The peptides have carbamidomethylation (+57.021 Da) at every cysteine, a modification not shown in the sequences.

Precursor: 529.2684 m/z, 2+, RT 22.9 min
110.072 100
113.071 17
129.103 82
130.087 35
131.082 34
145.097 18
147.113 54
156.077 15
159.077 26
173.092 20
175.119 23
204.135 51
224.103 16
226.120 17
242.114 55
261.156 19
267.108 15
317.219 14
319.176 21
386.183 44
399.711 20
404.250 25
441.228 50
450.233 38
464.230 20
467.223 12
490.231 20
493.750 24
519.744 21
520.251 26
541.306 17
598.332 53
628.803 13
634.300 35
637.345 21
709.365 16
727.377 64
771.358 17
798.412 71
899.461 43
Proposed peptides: {"ASTAEGHSIGK": "99%"}
Mods: none
Chemical formula: C43H72N14O17
Monoisotopic mass: 1056.5200 Da
Cleavages seen: 10 of 10
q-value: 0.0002
Order not shown by the fragments: none
Peak labels: imm H = 110.072; y(1)-H2O = 129.103; y(1)-NH3 = 130.087; a(2) = 131.082; internal-TA-CO = 145.097; y(1) = 147.113; b(2) = 159.077; internal-TA = 173.092; y(2) = 204.135; b(3)-H2O = 242.114; y(3) = 317.219; y(8) 2+ = 399.711; y(4) = 404.250; y(9)-H2O 2+ = 441.228; y(9) 2+ = 450.233; y(10) 2+ = 493.750; y(5) = 541.306; y(6) = 598.332; y(7)-H2O = 709.365; y(7) = 727.377; y(8) = 798.412; y(9) = 899.461

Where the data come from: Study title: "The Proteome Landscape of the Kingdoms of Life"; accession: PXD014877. Sample conditions: organism: Gallus gallus; fraction: high-pH fraction 7. Proteins were digested with trypsin. These are HCD spectra acquired on Q Exactive.